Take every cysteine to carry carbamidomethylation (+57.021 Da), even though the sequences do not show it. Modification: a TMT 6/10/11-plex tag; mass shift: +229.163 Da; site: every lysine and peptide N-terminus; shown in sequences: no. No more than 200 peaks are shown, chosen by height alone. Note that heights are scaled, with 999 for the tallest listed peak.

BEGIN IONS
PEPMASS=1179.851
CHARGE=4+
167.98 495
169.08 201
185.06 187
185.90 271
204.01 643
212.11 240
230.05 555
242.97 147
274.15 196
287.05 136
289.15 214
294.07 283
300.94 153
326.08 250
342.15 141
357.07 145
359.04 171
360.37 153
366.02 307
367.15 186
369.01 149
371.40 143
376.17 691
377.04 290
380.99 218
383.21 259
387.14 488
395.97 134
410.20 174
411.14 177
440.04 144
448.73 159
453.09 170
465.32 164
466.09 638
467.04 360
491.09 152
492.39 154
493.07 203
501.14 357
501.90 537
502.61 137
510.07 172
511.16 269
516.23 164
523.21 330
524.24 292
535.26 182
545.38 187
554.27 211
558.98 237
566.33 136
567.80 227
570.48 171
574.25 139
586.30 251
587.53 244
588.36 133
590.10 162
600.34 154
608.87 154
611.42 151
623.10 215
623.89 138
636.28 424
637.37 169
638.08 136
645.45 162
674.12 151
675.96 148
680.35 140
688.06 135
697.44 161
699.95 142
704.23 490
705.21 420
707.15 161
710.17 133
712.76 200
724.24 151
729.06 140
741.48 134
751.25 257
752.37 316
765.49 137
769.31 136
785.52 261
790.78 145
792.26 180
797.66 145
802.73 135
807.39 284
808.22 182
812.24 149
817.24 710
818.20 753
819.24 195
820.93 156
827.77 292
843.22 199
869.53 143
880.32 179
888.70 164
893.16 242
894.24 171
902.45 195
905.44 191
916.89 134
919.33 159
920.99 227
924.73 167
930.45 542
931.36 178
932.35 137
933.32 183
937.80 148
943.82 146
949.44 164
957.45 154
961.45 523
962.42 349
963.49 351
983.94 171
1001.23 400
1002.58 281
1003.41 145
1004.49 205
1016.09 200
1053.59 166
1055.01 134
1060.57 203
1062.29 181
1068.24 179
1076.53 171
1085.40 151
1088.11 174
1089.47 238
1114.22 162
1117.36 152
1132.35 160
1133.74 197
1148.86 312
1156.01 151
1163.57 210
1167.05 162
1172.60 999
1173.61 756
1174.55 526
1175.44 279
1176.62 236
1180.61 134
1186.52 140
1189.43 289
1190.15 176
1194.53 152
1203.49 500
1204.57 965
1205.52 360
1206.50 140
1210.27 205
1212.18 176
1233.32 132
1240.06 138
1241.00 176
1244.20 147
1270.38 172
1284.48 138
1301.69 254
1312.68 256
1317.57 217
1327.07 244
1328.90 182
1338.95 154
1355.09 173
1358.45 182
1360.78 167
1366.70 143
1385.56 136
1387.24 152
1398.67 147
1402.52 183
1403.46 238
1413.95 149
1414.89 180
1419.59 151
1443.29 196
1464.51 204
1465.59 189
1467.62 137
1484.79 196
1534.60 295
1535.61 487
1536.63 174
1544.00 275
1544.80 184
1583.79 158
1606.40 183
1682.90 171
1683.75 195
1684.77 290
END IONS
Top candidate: unknown

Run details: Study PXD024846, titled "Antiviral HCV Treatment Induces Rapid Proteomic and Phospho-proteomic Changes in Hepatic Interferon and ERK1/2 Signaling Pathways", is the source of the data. The origin of the sample is Homo sapiens. Sample details: material: liver biopsy; clinical group: chronic hepatitis C virus infection; treatment: before and after direct-acting antiviral therapy mixed in TMT plex. The instrument in this experiment was Orbitrap Fusion. MS2 resolution: low (0.5 m/z tolerance).